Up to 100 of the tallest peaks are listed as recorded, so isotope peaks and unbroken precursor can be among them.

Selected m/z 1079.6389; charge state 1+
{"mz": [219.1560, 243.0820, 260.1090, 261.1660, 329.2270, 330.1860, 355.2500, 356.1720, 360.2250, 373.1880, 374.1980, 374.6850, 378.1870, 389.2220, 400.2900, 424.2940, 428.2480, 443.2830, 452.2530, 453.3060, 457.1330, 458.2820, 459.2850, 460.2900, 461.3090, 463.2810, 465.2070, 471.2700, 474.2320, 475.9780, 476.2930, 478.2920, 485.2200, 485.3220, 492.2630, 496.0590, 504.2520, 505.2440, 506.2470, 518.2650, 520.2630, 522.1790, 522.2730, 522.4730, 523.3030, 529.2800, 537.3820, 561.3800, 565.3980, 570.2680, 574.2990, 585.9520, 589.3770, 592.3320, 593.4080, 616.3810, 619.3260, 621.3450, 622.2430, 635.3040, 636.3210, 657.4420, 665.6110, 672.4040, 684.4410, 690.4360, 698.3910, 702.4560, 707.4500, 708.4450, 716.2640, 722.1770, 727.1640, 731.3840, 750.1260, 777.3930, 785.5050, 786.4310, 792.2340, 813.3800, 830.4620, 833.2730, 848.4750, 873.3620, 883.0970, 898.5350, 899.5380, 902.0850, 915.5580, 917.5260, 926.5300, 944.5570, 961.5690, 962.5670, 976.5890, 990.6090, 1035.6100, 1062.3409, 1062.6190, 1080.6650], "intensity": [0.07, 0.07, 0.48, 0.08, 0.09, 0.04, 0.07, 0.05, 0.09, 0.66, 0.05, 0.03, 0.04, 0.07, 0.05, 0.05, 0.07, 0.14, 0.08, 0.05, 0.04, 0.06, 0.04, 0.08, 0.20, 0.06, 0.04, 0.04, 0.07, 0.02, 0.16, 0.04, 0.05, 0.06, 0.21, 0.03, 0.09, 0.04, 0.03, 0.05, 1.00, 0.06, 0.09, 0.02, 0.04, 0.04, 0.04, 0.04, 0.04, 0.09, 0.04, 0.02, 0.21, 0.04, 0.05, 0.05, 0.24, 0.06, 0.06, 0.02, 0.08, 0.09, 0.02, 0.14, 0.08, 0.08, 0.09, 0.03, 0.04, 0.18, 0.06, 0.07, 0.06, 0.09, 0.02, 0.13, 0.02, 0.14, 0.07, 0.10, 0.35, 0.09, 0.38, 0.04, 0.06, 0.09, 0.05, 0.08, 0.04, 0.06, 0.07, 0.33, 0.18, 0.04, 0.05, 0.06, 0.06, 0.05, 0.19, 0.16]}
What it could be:
  MQIFVKTLT-[-0.9840]: near certain, 99%
PTMs: amidation on the C-terminus; Molecular formula: C50H86N12O12S; Error: +9.9 ppm; Share of listed intensity explained: 48%; Backbone bonds with an ion: 6 of 8; Residues whose order the peaks leave open: M1-Q2, K6-T7
Fragment annotation:
461.3090	y_4
707.4500	y_6 +FV
260.1090	b_2 +MQ
373.1880	b_3 +I
520.2630	b_4 +F
619.3260	b_5 +V
848.4750	b_7 +KT
961.5690	b_8 +L
690.4360	y_6-NH3
830.4620	b_7-H2O
944.5570	b_8-NH3
492.2630	a_4
1062.6190	p-NH3
261.1660	IF internal
360.2250	IFV internal
389.2220	QIF internal
476.2930	FVKT internal
374.1980	b_3 isotope
962.5670	b_8 isotope

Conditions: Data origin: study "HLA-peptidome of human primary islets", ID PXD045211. Source organism: Homo sapiens. Sample details: material: pancreatic islets; clinical group: non-diabetic donor; treatment: none (untreated); extract: HLA class I-bound peptides (W6/32 immunoprecipitation). Prep note: protease digestion skipped. Which instrument? timsTOF SCP.